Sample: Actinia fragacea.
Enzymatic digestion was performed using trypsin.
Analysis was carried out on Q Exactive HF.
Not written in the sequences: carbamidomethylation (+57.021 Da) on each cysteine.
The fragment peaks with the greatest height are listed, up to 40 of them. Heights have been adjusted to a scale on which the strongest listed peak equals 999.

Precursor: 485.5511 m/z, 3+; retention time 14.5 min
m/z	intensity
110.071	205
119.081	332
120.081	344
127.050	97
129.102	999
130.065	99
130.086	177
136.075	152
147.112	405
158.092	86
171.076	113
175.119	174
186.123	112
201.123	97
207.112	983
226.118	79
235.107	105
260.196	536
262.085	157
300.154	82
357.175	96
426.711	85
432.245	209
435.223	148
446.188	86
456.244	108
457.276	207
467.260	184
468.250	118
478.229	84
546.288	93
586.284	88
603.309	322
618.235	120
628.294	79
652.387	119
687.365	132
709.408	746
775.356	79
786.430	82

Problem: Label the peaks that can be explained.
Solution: 129.102 (y1-H2O), 207.112 (a2), 260.196 (y2), 147.112 (y1), 120.081 (immonium F), 603.309 (y6), 432.245 (y4), 130.086 (y1-NH3), 235.107 (b2), 546.288 (y5), 586.284 (y6-NH3), 446.188 (internal KDSD), 478.229 (b4), 775.356 (y8)

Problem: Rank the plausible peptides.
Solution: SFKDSDGDGNGDLK (0.99)